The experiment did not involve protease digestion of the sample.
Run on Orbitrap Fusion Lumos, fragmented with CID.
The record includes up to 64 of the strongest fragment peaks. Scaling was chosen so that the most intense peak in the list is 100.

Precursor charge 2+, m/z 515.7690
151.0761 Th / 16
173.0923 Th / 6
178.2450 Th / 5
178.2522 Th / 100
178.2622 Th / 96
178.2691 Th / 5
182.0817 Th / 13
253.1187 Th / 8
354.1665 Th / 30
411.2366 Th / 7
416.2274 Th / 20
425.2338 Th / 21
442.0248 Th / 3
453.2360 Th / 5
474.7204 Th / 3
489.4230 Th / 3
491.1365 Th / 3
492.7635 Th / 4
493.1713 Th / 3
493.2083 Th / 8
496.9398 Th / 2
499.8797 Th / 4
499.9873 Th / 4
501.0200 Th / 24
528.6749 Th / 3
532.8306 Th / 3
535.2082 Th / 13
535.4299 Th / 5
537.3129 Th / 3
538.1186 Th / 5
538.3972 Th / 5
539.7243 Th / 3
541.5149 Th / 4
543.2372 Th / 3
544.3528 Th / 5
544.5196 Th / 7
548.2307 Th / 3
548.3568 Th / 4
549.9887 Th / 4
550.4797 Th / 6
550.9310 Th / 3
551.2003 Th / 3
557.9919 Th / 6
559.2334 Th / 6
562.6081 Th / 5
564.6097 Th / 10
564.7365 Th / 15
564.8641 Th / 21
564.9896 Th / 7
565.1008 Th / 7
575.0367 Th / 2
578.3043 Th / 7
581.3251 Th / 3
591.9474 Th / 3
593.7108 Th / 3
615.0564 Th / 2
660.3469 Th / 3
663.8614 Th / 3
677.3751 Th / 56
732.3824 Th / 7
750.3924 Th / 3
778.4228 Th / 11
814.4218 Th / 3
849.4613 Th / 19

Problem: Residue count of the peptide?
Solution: It has 9 residues.

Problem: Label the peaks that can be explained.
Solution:
m/z 182.0817: y1
m/z 253.1187: y2
m/z 354.1665: y3
m/z 453.2360: y4
m/z 578.3043: b5
m/z 677.3751: b6
m/z 778.4228: b7
m/z 849.4613: b8
m/z 425.2338: b8++
m/z 660.3469: b6-NH3
m/z 416.2274: b8-H2O++

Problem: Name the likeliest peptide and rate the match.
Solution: QHQLAVTAY [98%]

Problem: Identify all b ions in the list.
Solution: b5, b6, b7 and b8.

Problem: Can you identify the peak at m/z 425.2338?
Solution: m/z 425.2338 is identified as b8++, representing the first 8 residues (QHQLAVTA), charge 2+.